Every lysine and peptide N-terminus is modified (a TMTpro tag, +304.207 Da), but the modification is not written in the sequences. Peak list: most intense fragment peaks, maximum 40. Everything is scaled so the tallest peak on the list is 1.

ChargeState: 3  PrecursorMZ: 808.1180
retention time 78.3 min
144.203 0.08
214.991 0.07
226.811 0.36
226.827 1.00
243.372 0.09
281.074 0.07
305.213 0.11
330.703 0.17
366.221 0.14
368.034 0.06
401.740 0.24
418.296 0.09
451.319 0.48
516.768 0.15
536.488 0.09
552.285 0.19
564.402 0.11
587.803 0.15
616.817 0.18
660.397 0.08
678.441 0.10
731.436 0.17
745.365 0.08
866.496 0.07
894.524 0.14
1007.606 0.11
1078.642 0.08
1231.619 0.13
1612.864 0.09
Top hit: INQAADDAAGLAISENLK (confidence 0.99)
Error: -1.6 ppm
Marked peaks:
305.213: whole tag
418.296: b1
451.319: y1
564.402: y2
660.397: b3
678.441: y3
731.436: b4
894.524: y5
1007.606: y6
1078.642: y7
1231.619: b10

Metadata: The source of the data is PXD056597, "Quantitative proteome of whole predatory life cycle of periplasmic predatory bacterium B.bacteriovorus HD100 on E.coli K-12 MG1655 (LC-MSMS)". The material is from Bdellovibrio bacteriovorus HD100. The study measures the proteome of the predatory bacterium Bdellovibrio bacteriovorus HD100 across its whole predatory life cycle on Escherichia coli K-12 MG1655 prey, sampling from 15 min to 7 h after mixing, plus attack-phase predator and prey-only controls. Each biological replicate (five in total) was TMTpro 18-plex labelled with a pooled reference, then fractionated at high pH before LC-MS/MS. Sample details: strain: HD100 and K-12 MG1655; material: cell pellet; genotype: wild type; medium: Ca/HEPES buffer. Enzyme: trypsin. Spectra from Orbitrap Fusion Lumos.